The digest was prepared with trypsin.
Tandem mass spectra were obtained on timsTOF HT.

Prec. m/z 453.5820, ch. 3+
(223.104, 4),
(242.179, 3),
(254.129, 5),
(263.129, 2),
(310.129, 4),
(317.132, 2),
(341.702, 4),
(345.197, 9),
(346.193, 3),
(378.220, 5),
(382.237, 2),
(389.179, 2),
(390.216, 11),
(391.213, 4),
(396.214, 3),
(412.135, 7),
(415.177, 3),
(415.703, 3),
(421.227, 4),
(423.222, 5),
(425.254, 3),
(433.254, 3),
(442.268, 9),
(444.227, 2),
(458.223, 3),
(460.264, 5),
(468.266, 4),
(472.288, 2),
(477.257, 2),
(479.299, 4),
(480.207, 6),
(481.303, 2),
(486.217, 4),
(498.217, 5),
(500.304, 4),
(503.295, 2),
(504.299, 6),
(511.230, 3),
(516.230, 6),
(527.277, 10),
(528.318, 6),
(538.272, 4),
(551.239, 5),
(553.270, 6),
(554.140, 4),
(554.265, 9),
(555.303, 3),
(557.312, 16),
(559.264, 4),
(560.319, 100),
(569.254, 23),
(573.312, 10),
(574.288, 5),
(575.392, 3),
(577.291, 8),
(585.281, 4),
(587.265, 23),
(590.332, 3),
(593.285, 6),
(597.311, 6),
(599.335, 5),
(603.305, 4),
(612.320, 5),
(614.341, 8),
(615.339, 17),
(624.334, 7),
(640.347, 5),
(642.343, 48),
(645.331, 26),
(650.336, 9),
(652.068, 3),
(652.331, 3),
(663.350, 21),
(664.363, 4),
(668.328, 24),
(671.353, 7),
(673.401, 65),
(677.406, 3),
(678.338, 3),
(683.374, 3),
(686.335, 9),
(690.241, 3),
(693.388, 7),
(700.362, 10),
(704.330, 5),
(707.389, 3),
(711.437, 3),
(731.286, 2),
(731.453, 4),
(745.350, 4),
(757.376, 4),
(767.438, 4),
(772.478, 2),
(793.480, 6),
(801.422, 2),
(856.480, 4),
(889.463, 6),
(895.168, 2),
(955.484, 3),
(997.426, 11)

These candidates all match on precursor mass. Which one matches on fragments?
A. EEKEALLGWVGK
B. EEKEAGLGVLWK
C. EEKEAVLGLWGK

C (EEKEAVLGLWGK).

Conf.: 99%
Labelled peaks: 378.220 is y7-NH3(2+), 390.216 is y3, 391.213 is b7-H2O(2+), 458.223 is internal EKEA, 498.217 is b4-H2O, 503.295 is y4, 516.230 is b4, 560.319 is y5, 569.254 is b5-H2O, 587.265 is b5, 615.339 is y11(2+), 668.328 is b6-H2O, 673.401 is y6, 686.335 is b6, 772.478 is y7